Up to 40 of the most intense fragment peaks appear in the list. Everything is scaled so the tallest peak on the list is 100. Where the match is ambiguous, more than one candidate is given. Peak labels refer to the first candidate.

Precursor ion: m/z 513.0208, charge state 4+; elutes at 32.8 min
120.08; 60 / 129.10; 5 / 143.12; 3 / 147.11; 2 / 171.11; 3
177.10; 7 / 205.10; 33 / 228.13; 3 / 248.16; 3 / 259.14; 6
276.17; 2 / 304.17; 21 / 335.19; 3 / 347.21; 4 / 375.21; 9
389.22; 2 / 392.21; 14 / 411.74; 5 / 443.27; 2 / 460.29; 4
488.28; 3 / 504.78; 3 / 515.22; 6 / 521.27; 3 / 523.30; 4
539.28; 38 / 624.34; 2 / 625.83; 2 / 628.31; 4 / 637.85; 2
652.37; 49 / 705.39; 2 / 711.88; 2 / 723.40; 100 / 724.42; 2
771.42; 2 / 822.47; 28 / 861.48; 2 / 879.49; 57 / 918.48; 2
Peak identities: 147.11 y1, 523.30 y4, 624.34 y5, 771.42 y6, 918.48 y7, 637.85 y10^2+, 515.22 b4, 628.31 b5, 129.10 y1-18, 304.17 y5-17^2+, 120.08 imm. F
Putative peptide: NRDEIFDKLFFTGYRK [99%]
Calculated mass: 2048.0480 Da
Precursor mass error: +3.0 ppm
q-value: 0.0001
Protein: Uncharacterized protein (Amuc_1910, B2UNK8)
Location: 231-246
Organism: Akkermansia muciniphila
Precursor neutral mass: 2048.054 Da
Order not fixed by the main ion series: N1-E4, D7-L9, G13-R15
Probable second peptide in the scan: FGVALFGSTK, 2+, precursor 513.79. Ions: 205.10 b2, 248.16 y2, 335.19 y3, 375.21 b4, 392.21 y4, 539.28 y5, 652.37 y6, 723.40 y7, 822.47 y8, 879.49 y9

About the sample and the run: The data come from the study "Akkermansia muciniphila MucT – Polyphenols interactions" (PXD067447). Source species: Akkermansia muciniphila ATCC BAA-835. Experimental condition: strain: MucT (ATCC BAA-835); material: cells; medium: basal medium; treatment: vehicle control; time: 21 h. The enzyme used for digestion was trypsin. Acquisition details: instrument Orbitrap Exploris 480, fragmentation HCD.